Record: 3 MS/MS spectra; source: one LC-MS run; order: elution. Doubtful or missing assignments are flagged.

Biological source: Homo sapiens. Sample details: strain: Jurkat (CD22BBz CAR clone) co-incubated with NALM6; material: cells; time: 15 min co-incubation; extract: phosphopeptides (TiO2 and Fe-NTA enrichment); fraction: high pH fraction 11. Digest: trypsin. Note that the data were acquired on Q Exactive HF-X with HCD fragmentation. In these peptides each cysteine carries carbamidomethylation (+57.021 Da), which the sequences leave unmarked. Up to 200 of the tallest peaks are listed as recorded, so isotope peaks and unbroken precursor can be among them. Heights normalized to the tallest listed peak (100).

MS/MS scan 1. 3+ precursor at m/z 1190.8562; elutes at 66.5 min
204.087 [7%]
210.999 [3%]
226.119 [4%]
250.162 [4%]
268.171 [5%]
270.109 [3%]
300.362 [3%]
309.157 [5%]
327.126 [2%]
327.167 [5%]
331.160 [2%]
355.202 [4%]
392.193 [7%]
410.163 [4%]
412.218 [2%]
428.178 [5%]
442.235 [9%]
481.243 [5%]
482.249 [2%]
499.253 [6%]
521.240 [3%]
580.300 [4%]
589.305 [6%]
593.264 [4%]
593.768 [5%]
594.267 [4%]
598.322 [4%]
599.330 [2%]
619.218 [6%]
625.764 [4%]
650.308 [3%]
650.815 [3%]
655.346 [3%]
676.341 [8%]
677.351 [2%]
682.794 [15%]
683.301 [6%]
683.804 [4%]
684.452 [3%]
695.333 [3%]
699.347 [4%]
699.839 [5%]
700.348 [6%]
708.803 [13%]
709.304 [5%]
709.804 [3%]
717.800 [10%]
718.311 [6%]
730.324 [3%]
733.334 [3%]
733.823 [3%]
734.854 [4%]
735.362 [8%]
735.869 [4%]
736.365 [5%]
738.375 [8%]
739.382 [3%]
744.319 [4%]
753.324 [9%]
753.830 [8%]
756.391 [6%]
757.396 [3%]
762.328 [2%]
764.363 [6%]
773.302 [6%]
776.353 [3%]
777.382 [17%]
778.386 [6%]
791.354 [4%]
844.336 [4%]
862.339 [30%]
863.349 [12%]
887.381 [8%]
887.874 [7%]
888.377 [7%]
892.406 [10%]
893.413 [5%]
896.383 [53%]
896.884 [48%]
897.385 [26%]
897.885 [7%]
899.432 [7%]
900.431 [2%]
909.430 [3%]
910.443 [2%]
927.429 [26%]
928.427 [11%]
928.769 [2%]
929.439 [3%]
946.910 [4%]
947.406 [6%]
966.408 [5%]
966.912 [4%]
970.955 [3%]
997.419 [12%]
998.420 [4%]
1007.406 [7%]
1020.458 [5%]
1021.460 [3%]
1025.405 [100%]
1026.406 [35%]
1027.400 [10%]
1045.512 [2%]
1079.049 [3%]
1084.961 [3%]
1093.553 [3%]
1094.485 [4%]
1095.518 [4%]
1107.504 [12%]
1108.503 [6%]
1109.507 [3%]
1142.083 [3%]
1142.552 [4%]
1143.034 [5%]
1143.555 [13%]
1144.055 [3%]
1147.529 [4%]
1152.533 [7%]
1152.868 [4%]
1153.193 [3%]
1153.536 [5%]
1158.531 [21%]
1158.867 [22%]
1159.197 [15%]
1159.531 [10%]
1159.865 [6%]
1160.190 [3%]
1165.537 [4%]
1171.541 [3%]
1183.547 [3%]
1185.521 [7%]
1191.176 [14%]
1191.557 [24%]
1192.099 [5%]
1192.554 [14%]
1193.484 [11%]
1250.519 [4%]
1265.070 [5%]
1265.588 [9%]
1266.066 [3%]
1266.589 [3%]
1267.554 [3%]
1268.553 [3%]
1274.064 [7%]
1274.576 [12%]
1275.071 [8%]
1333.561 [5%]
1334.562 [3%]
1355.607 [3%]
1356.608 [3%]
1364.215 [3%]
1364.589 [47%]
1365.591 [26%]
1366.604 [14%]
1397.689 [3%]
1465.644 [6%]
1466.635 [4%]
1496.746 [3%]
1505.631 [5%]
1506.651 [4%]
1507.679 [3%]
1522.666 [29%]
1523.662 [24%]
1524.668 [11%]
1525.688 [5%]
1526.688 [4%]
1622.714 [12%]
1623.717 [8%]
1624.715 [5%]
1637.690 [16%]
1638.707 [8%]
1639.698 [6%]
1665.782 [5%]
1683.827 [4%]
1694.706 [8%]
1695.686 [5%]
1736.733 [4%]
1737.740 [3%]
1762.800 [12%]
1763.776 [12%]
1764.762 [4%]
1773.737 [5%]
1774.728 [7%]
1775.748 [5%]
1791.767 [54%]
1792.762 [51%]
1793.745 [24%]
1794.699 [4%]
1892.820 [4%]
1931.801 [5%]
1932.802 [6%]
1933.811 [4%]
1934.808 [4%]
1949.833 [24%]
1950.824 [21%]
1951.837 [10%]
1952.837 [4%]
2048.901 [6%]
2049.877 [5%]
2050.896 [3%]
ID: R[+6.0201]SS[+79.9663]SDTAAYPAGTTAVGTPGNGTPCSQDTSFSSSR[+6.0201] [50%]; alternatively R[+6.0201]SSS[+79.9663]DTAAYPAGTTAVGTPGNGTPCSQDTSFSSSR[+6.0201] [30%]; alternatively R[+6.0201]S[+79.9663]SSDTAAYPAGTTAVGTPGNGTPCSQDTSFSSSR[+6.0201] [15%]
Precursor neutral mass: 3569.547 Da
Labelled peaks, assuming the first: 226.119 PAG internal, 250.162 b(2), 268.171 y(2), 327.167 PAGT internal, 331.160 AGTT internal, 355.202 y(3), 442.235 y(4), 499.253 PAGTTA internal, 521.240 b(5)-H3PO4, 589.305 y(5), 619.218 b(5), 625.764 b(12) 2+, 676.341 y(6), 677.351 y(6) isotope, 682.794 y(12) 2+, 683.301 y(12) 2+ isotope, 683.804 y(12) 2+ 2nd isotope, 717.800 b(14)-H2O 2+, 753.324 b(15)-H2O 2+, 753.830 b(15)-H2O 2+ isotope, 762.328 b(15) 2+, 764.363 b(8)-H3PO4, 773.302 b(7)-H2O, 777.382 y(7), 778.386 y(7) isotope, 844.336 b(8)-H2O, 862.339 b(8), 863.349 b(8) isotope, 887.381 y(17)-NH3 2+, 892.406 y(8), 893.413 y(8) isotope, 927.429 b(9)-H3PO4, 928.427 b(9)-H3PO4 isotope, 929.439 b(9)-H3PO4 2nd isotope, 966.408 y(19)-NH3 2+, 966.912 y(19)-NH3 2+ isotope, 1007.406 b(9)-H2O, 1020.458 y(9), 1021.460 y(9) isotope, 1025.405 b(9), 1026.406 b(9) isotope, 1095.518 b(11)-H3PO4, 1107.504 y(10), 1108.503 y(10) isotope, 1109.507 y(10) 2nd isotope, 1152.533 b(24) 2+, 1183.547 b(25)-H3PO4 2+, 1193.484 b(11), 1250.519 b(12), 1265.070 y(26)-NH3 2+, 1267.554 y(11), 1268.553 y(11) isotope, 1333.561 b(13)-H2O, 1334.562 b(13)-H2O isotope, 1364.589 y(12), 1365.591 y(12) isotope, 1366.604 y(12) 2nd isotope, 1465.644 y(13), 1466.635 y(13) isotope, 1505.631 b(15)-H2O, 1522.666 y(14), 1523.662 y(14) isotope, 1524.668 y(14) 2nd isotope, 1622.714 b(16), 1623.717 b(16) isotope, 1624.715 b(16) 2nd isotope, 1695.686 b(34) 2+, 1762.800 b(18)-H2O, 1763.776 b(18)-NH3, 1773.737 y(17)-NH3, 1774.728 y(17)-NH3 isotope, 1931.801 y(19)-NH3, 1932.802 y(19)-NH3 isotope, 1933.811 y(19)-NH3 2nd isotope, 1934.808 y(19)-NH3 3rd isotope, 2048.901 b(21)

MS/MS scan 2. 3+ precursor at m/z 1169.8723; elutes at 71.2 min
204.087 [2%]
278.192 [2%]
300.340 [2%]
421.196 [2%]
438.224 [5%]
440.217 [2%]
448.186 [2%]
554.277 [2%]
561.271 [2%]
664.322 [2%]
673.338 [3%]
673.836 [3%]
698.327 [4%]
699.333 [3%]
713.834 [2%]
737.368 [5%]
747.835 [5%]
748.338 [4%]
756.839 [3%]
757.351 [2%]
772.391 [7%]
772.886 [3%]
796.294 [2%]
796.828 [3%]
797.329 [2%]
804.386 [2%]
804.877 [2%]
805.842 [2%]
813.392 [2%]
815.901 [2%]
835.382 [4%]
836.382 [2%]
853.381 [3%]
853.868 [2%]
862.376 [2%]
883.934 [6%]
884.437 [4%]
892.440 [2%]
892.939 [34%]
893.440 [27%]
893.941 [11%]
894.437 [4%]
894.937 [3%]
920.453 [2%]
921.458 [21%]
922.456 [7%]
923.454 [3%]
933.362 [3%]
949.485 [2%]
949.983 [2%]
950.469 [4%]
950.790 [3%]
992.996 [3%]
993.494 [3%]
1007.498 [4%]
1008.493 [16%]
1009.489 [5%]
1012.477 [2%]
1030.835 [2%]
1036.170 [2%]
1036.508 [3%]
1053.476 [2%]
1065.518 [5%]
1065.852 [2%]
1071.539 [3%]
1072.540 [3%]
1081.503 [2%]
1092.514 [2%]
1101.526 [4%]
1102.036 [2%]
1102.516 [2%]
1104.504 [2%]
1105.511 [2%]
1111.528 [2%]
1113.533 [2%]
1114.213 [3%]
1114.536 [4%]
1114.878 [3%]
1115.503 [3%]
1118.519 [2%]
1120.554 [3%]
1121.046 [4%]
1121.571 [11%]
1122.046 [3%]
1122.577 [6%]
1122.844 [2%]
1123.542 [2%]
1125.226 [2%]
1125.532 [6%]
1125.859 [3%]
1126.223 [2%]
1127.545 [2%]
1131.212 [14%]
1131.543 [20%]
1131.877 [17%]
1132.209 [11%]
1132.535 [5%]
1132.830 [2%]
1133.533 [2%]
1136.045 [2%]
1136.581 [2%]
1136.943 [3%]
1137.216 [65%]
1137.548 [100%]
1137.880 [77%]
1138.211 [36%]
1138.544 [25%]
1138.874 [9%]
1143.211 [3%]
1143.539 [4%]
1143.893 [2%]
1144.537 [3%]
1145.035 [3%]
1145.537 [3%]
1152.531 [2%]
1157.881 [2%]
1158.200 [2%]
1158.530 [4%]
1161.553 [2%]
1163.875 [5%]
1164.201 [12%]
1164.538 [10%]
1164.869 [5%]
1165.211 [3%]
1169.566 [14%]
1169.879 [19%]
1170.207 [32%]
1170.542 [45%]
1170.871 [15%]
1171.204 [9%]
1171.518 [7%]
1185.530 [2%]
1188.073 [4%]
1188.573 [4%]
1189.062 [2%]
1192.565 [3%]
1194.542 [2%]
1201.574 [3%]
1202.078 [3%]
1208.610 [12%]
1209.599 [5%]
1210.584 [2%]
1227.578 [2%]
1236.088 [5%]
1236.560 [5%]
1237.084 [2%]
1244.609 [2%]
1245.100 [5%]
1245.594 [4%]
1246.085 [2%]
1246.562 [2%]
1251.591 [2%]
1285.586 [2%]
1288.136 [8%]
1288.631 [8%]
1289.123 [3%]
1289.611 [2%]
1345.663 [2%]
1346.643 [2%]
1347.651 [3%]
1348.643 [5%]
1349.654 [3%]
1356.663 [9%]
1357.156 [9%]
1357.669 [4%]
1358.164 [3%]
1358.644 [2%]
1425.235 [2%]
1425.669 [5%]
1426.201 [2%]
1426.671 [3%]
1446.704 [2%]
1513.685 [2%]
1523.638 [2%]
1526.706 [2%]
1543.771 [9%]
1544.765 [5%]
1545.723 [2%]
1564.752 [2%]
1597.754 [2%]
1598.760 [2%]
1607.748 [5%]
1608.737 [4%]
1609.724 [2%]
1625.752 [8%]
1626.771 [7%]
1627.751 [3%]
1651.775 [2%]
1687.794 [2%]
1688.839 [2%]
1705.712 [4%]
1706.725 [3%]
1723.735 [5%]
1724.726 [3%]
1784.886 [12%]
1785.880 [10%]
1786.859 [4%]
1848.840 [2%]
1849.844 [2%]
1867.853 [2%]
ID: SFSS[+79.9663]GLHHSLSSSESLPGSPTHSLSPSPTTPCR[+6.0201] [40%]; alternatively SFS[+79.9663]SGLHHSLSSSESLPGSPTHSLSPSPTTPCR[+6.0201] [30%]; alternatively S[+79.9663]FSSGLHHSLSSSESLPGSPTHSLSPSPTTPCR[+6.0201] [30%]
Precursor neutral mass: 3506.595 Da
Labelled peaks, assuming the first: 421.196 y(3)-NH3, 438.224 y(3), 440.217 PGSPT internal, 448.186 b(5)-H3PO4, 561.271 b(6)-H3PO4, 664.322 y(12)-H2O 2+, 673.338 y(12) 2+, 673.836 y(12) 2+ isotope, 698.327 b(7)-H3PO4, 699.333 b(7)-H3PO4 isotope, 737.368 y(6), 756.839 b(15)-H3PO4 2+, 772.391 y(14) 2+, 772.886 y(14) 2+ isotope, 796.294 b(7), 796.828 b(15)-H2O 2+, 797.329 b(15)-H2O 2+ isotope, 805.842 b(15) 2+, 813.392 b(16)-H3PO4 2+, 815.901 y(15) 2+, 835.382 b(8)-H3PO4, 836.382 b(8)-H3PO4 isotope, 853.381 b(16)-H2O 2+, 862.376 b(16) 2+, 883.934 y(17)-H2O 2+, 884.437 y(17)-H2O 2+ isotope, 892.939 y(17) 2+, 893.440 y(17) 2+ isotope, 893.941 y(17) 2+ 2nd isotope, 894.437 y(17) 2+ 3rd isotope, 921.458 y(8), 922.456 y(8) isotope, 923.454 y(8) 2nd isotope, 933.362 b(8), 949.485 y(18) 2+, 949.983 y(18) 2+ isotope, 992.996 y(19) 2+, 993.494 y(19) 2+ isotope, 1008.493 y(9), 1009.489 y(9) isotope, 1092.514 y(21)-NH3 2+, 1101.526 b(22)-H3PO4 2+, 1102.036 b(22)-H3PO4 2+ isotope, 1121.571 y(10), 1122.577 y(10) isotope, 1136.045 y(22)-NH3 2+, 1137.216 precursor-H3PO4 3+, 1137.548 precursor-H3PO4 3+ isotope, 1137.880 precursor-H3PO4 3+ 2nd isotope, 1138.211 precursor-H3PO4 3+ 3rd isotope, 1163.875 precursor-H2O 3+, 1164.201 precursor-H2O 3+ isotope, 1164.538 precursor-H2O 3+ 2nd isotope, 1164.869 precursor-H2O 3+ 3rd isotope, 1169.879 precursor 3+, 1170.207 precursor 3+ isotope, 1170.542 precursor 3+ 2nd isotope, 1170.871 precursor 3+ 3rd isotope, 1188.073 y(23) 2+, 1188.573 y(23) 2+ isotope, 1201.574 b(24)-H3PO4 2+, 1202.078 b(24)-H3PO4 2+ isotope, 1208.610 y(11), 1236.088 y(24)-NH3 2+, 1244.609 y(24) 2+, 1245.100 b(25)-H3PO4 2+, 1245.594 b(25)-H3PO4 2+ isotope, 1246.085 b(25)-H3PO4 2+ 2nd isotope, 1288.136 y(25) 2+, 1288.631 y(25) 2+ isotope, 1289.123 y(25) 2+ 2nd isotope, 1345.663 y(12), 1347.651 y(26)-H2O 2+, 1356.663 y(26) 2+, 1357.156 y(26) 2+ isotope, 1357.669 y(26) 2+ 2nd isotope, 1358.164 y(26) 2+ 3rd isotope, 1425.669 b(14)-H3PO4, 1426.671 b(14)-H3PO4 isotope, 1446.704 y(13), 1523.638 b(14), 1526.706 b(30)-H2O 2+, 1543.771 y(14), 1544.765 y(14) isotope, 1625.752 b(16)-H3PO4, 1687.794 y(16), 1705.712 b(16)-H2O, 1706.725 b(16)-H2O isotope, 1723.735 b(16), 1724.726 b(16) isotope, 1784.886 y(17), 1785.880 y(17) isotope

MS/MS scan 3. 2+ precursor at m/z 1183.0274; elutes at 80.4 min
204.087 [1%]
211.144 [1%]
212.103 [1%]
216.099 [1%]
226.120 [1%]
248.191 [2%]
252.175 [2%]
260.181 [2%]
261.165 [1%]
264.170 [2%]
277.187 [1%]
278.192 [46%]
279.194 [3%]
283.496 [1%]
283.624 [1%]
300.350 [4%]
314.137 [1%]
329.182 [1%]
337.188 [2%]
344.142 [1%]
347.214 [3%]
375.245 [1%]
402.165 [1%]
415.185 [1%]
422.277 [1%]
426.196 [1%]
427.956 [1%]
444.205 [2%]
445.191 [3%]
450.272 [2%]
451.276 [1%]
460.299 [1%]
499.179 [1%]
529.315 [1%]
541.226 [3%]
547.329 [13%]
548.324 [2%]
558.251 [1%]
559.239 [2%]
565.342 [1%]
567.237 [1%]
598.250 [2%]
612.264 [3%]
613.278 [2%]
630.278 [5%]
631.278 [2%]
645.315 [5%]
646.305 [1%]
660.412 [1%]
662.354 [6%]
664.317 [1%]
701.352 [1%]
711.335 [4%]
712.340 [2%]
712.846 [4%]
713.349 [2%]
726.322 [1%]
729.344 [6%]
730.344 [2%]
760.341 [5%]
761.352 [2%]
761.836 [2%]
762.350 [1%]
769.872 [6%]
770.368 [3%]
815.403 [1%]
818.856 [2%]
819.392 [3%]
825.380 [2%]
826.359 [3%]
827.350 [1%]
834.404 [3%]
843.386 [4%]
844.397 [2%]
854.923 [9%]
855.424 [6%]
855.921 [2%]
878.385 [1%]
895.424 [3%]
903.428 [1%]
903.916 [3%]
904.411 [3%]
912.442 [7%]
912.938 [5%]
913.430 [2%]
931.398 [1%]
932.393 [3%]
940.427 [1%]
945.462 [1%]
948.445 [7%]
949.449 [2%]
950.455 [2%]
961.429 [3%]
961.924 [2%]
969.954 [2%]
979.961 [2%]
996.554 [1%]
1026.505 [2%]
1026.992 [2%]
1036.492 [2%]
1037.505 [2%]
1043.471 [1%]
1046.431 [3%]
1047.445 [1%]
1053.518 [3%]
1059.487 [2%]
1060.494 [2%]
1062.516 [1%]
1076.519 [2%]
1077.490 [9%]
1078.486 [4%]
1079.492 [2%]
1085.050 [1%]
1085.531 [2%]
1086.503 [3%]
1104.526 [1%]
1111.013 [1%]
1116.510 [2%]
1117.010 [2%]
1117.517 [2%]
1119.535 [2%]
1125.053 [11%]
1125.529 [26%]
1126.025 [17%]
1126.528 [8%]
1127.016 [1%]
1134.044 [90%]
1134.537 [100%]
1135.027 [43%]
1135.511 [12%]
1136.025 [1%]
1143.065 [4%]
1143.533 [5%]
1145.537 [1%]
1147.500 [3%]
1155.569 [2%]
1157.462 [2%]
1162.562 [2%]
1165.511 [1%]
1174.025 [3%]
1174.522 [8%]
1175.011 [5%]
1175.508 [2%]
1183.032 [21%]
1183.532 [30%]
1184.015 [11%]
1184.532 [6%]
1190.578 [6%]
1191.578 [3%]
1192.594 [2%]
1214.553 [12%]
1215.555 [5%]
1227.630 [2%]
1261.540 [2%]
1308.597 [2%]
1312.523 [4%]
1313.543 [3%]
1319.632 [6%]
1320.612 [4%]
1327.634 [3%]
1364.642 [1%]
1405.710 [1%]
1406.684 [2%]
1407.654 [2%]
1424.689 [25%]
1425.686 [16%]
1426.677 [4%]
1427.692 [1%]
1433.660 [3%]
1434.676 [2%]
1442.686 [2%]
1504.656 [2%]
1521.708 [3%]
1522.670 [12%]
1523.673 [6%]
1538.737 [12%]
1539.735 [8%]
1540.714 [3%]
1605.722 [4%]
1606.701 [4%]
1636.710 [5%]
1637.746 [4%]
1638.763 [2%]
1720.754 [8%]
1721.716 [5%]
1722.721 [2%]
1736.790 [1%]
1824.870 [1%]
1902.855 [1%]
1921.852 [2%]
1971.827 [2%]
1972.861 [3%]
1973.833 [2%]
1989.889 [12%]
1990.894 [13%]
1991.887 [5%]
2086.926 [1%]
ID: GSALDDAVNPLHENGDDSLS[+79.9663]PR[+6.0201] [99%]
Formula: C87[13C]6H148N29O41P
Calculated monoisotopic mass: 2364.0326 Da
Precursor neutral mass: 2364.040 Da
Order not fixed by the main ion series: G1-S2, G15-D16, S18-L19, P21-R22
Labelled peaks: 211.144 PL internal, 212.103 NP internal, 216.099 b(3), 260.181 y(2)-H2O, 261.165 y(2)-NH3, 278.192 y(2), 279.194 y(2) isotope, 329.182 b(4), 347.214 y(3)-H3PO4, 415.185 ALDD internal, 426.196 b(5)-H2O, 444.205 b(5), 445.191 y(3), 460.299 y(4)-H3PO4, 541.226 b(6)-H2O, 547.329 y(5)-H3PO4, 559.239 b(6), 612.264 b(7)-H2O, 630.278 b(7), 631.278 b(7) isotope, 645.315 y(5), 662.354 y(6)-H3PO4, 664.317 y(12)-H3PO4 2+, 701.352 a(8), 711.335 b(8)-H2O, 712.340 b(8)-H2O isotope, 712.846 y(13)-H3PO4 2+, 713.349 y(13)-H3PO4 2+ isotope, 729.344 b(8), 730.344 b(8) isotope, 760.341 y(6), 761.836 y(13) 2+, 769.872 y(14)-H3PO4 2+, 770.368 y(14)-H3PO4 2+ isotope, 818.856 y(14) 2+, 819.392 y(15)-H3PO4 2+, 825.380 b(9)-H2O, 826.359 b(9)-NH3, 834.404 y(8)-H3PO4, 843.386 b(9), 844.397 b(9) isotope, 854.923 y(16)-H3PO4 2+, 855.424 y(16)-H3PO4 2+ isotope, 855.921 y(16)-H3PO4 2+ 2nd isotope, 903.916 y(16) 2+, 904.411 y(16) 2+ isotope, 912.442 y(17)-H3PO4 2+, 912.938 y(17)-H3PO4 2+ isotope, 932.393 y(8), 940.427 b(10), 948.445 y(9)-H3PO4, 949.449 y(9)-H3PO4 isotope, 950.455 y(9)-H3PO4 2nd isotope, 961.429 y(17) 2+, 961.924 y(17) 2+ isotope, 969.954 y(18)-H3PO4 2+, 1026.505 y(19)-H3PO4 2+, 1036.492 b(11)-NH3, 1046.431 y(9), 1053.518 b(11), 1077.490 y(10)-H3PO4, 1078.486 y(10)-H3PO4 isotope, 1079.492 y(10)-H3PO4 2nd isotope, 1111.013 y(20) 2+, 1134.044 precursor-H3PO4 2+, 1134.537 precursor-H3PO4 2+ isotope, 1157.462 y(10)-H2O, 1174.025 precursor-H2O 2+, 1174.522 precursor-NH3 2+, 1183.032 precursor 2+, 1183.532 precursor 2+ isotope, 1190.578 b(12), 1191.578 b(12) isotope, 1214.553 y(11)-H3PO4, 1215.555 y(11)-H3PO4 isotope, 1312.523 y(11), 1319.632 b(13), 1327.634 y(12)-H3PO4, 1424.689 y(13)-H3PO4, 1425.686 y(13)-H3PO4 isotope, 1433.660 b(14), 1434.676 b(14) isotope, 1504.656 y(13)-H2O, 1522.670 y(13), 1523.673 y(13) isotope, 1538.737 y(14)-H3PO4, 1539.735 y(14)-H3PO4 isotope, 1605.722 b(16), 1636.710 y(14), 1720.754 b(17), 1902.855 b(19)-H2O, 1921.852 y(17), 1989.889 b(20)-H3PO4, 1990.894 b(20)-H3PO4 isotope, 1991.887 b(20)-H3PO4 2nd isotope, 2086.926 b(21)-H3PO4